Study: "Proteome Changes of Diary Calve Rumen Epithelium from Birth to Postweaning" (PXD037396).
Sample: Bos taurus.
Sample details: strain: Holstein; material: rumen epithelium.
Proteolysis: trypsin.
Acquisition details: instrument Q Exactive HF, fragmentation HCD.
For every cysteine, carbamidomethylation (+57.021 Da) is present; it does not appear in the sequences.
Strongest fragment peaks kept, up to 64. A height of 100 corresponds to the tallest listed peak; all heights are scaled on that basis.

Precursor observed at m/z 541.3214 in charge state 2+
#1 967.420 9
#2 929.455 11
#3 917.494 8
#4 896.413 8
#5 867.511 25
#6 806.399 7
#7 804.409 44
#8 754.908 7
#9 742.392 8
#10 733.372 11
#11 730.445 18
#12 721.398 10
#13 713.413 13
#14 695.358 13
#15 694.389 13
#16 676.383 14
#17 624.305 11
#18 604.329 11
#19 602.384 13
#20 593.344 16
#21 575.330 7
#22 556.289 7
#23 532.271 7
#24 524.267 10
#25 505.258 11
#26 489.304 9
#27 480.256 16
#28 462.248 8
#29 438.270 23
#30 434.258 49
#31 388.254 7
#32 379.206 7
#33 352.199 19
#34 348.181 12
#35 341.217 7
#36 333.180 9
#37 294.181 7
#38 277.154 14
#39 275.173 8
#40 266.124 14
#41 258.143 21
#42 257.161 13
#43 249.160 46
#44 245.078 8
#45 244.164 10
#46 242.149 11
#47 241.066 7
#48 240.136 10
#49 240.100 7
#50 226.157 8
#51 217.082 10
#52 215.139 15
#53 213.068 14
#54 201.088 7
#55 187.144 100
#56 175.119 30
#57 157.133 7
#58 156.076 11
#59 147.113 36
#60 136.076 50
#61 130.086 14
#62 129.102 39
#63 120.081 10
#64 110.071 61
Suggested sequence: TIHQLTLQK (prob. 0.99)
Mods: none
Elemental formula: C48H84N14O14
Mass error: -0.8 ppm
Cleavages seen: 7 of 8
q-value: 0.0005
Neutral mass: 1080.628 Da
Cleavage: one end was not made by the enzyme
Fragment ions: a2 = 187.144, Imm-H = 110.071, y7++ = 434.258, y1-H2O = 129.102, y1 = 147.113, y7 = 867.511, y2-NH3 = 258.143, b3 = 352.199, y6 = 730.445, b5 = 593.344, b4 = 480.256, b2 = 215.139, y1-NH3 = 130.086, int HQ = 266.124, b6-H2O = 676.383, y5 = 602.384, b6 = 694.389, y2-H2O = 257.161, y6-NH3 = 713.413, int QL = 242.149, y4 = 489.304, y2 = 275.173, b4-H2O = 462.248, int IHQ = 379.206, b5-H2O = 575.330, y3 = 388.254